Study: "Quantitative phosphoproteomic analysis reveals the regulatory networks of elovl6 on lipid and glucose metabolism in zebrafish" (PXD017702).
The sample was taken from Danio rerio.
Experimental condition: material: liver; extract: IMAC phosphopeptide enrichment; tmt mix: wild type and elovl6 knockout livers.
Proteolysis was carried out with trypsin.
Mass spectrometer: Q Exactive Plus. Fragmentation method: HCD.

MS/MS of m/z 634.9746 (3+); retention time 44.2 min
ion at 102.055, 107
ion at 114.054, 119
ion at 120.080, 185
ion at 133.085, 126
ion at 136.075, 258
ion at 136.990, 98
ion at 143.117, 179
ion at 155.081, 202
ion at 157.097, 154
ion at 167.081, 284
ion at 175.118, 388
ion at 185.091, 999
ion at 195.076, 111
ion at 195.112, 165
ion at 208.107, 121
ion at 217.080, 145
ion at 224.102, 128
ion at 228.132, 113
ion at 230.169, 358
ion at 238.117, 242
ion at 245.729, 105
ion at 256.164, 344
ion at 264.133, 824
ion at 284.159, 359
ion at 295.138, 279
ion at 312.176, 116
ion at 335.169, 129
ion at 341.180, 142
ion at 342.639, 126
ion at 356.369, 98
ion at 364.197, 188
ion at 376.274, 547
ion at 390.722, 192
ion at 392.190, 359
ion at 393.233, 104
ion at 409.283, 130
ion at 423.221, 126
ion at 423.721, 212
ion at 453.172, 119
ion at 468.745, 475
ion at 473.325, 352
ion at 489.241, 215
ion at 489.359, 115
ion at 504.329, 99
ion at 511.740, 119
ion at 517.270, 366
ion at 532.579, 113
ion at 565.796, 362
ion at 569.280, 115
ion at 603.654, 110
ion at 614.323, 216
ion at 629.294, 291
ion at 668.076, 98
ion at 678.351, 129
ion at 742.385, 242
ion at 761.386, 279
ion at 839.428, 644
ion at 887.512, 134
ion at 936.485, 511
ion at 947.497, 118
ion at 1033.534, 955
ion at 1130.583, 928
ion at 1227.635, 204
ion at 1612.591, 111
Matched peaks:
| m/z | ion |
|---|---|
| 175.12 | y1 |
| 312.18 | y2 |
| 629.29 | y4 |
| 839.43 | y6 |
| 936.49 | y7 |
| 468.75 | y7++ |
| 1033.53 | y8 |
| 517.27 | y8++ |
| 1130.58 | y9 |
| 565.80 | y9++ |
| 1227.64 | y10 |
| 614.32 | y10++ |
| 114.05 | b1 |
| 185.09 | b2 |
| 284.16 | b3 |
| 341.18 | b4 |
| 761.39 | y14-H3PO4++ |
| 167.08 | b2-H2O |
| 157.10 | a2 |
| 256.16 | a3 |
| 155.08 | internal GP |
| 195.11 | internal PP |
| 228.13 | internal AVG |
Potential peptides:
* [+42.0106]-AAVGPAS[+79.9663]PPPPPLWMHR	almost certain, 99%
Elemental formula: C85H128N23O23PS
Calculated monoisotopic mass: 1901.9012 Da
Explained intensity: 53%
Bond coverage: 12 of 16
Precursor neutral mass: 1901.902 Da
Order not fixed by the main ion series: P5-S7, P12-L13, W14-M15